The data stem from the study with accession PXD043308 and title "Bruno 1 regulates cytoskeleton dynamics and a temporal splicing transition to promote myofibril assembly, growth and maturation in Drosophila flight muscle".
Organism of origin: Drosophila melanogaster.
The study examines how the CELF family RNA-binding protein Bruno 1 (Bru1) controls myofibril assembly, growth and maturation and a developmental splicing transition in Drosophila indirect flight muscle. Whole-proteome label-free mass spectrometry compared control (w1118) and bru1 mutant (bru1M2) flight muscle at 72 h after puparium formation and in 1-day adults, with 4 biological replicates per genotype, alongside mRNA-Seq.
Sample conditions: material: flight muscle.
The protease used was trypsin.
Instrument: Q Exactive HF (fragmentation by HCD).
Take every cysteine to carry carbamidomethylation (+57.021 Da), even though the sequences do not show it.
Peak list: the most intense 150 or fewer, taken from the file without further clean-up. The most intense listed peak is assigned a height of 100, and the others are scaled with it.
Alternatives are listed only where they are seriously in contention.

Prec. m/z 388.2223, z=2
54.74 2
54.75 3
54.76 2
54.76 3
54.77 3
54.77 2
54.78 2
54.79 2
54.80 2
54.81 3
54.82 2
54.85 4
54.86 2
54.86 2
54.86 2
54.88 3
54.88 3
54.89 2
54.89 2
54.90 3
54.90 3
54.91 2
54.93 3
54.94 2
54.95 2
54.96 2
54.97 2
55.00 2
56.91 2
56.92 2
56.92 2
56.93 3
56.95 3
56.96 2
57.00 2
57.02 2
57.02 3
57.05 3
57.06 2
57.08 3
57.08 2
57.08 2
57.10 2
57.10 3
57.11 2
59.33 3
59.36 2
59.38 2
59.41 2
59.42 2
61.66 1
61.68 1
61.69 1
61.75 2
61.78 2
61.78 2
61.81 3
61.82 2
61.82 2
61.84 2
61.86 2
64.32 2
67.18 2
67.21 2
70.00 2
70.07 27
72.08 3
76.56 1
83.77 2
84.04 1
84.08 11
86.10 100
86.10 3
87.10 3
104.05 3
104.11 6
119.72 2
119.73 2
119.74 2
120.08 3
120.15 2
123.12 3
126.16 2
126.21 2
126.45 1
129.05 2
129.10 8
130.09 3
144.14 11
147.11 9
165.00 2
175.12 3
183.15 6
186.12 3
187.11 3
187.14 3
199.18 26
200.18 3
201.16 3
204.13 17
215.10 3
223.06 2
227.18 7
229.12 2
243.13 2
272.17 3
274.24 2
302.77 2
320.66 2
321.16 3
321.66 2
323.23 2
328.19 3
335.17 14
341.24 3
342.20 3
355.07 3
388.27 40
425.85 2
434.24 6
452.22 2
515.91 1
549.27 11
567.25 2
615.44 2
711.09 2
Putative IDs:
1) LLDVMGK (confidence 95%)
Formula: C34H62N8O10S
Calculated monoisotopic mass: 774.4310 Da
Share of listed intensity explained: 43%
Stretches of unproven order: none
Peaks accounted for:
immonium V 72.08
immonium K-NH3 84.08
immonium L/I 86.10
immonium L/I isotope 87.10
immonium M 104.05
y1-H2O 129.10
y1-NH3 130.09
y1 147.11
y2-H2O 186.12
y2-NH3 187.11
a2 199.18
a2 isotope 200.18
y2 204.13
int DV 215.10
b2 227.18
int LD 229.12
int LDV 328.19
y3 335.17
b3 342.20
y4 434.24
y5 549.27